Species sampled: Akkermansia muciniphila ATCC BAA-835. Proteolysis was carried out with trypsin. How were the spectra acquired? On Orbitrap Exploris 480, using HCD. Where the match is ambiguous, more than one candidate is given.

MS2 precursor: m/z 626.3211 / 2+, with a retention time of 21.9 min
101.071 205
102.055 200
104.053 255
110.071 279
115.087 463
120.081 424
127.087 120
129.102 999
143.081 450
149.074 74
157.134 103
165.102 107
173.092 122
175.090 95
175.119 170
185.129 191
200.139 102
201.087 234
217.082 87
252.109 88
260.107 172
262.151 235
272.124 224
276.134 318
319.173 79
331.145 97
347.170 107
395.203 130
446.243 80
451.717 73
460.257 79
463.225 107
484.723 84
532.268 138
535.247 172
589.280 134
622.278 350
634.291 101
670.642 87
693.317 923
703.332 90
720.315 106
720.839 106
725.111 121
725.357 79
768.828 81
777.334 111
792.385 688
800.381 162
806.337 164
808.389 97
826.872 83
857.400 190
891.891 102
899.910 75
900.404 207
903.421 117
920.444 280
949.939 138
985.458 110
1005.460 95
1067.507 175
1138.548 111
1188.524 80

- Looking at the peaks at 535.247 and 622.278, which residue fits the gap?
  Gap: 87.031 | Match: serine (S) | Residue mass: 87.032

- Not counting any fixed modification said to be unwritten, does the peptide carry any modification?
  No, none.

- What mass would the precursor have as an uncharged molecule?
  Result 1250.628 Da; calc: (m/z − 1.00728) × 2.

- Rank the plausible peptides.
  IAFQVASGTDSR
ID confidence: near certain, 99%
Competing matches: none in contention

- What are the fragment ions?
  175.12 → y1
262.15 → y2
535.25 → y5
622.28 → y6
693.32 → y7
792.39 → y8
920.44 → y9
1067.51 → y10
1138.55 → y11
185.13 → b2
460.26 → b4
903.42 → y9-NH3
451.72 → y9-H2O++
157.13 → a2
347.17 → int. AFQ
446.24 → int. AFQV
101.07 → immonium Q
120.08 → immonium F
Likely also present: AAEAMQVFVNHNSDQGPNGHGYR [z=4] - b2 143.08, b3 272.12, y3 395.20, y5 589.28, y6 703.33, y7 800.38, y8 857.40, y9 985.46